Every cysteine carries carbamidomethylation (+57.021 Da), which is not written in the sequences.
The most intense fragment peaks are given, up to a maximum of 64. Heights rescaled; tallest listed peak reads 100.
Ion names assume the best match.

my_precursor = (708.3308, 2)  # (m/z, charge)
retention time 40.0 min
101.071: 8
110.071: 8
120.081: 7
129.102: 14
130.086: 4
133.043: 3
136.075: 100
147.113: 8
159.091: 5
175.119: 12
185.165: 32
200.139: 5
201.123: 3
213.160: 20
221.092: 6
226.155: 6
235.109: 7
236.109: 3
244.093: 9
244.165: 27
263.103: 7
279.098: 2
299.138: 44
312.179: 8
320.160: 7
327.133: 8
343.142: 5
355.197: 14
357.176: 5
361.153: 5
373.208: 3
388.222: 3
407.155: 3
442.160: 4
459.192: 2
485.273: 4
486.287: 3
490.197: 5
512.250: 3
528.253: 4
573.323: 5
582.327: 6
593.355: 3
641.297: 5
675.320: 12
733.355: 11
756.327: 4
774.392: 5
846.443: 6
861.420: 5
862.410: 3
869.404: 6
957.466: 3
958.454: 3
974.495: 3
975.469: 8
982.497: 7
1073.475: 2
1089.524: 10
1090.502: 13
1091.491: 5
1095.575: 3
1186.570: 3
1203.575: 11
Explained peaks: y1 = 147.113; y2 = 244.165; y3 = 373.208; y4 = 486.287; y5 = 573.323; y6 = 733.355; y7 = 846.443; y8 = 974.495; y9 = 1089.524; b2 = 327.133; b3 = 442.160; y1-H2O = 129.102; y1-NH3 = 130.086; y2-H2O = 226.155; y3-H2O = 355.197; y8-NH3 = 957.466; a2 = 299.138; SI internal = 201.123; DQ internal = 244.093; YD internal = 279.098; ICS-H2O internal = 343.142; DQI internal = 357.176; ICS internal = 361.153; YDQ internal = 407.155; CSIE internal = 490.197; imm Q = 101.071; imm C(cam) = 133.043; imm Y = 136.075
Interpretation: YYDQICSIEPK
ID confidence: confident
Close rivals: none found
Modifications: only the fixed ones; Elemental formula: C63H94N14O21S; Mass error: +2.2 ppm; Explained intensity: 57%; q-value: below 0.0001; Protein: Programmed cell death 6-interacting protein (PDCD6IP, Q8WUM4); Protein positions: 71-81; Protein's organism: Homo sapiens; Measured neutral mass: 1414.647 Da

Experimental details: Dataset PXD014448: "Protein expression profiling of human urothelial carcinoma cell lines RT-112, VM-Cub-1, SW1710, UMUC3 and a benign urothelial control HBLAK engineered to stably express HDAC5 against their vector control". The sample comes from Homo sapiens. Sample conditions: strain: VM-CUB-1; material: cultured cells; genotype: HDAC5 overexpression (lentiviral); health: urothelial carcinoma; medium: DMEM GlutaMAX with 10% fetal calf serum. Digest: trypsin. The instrument was Q Exactive, and the fragmentation method was HCD.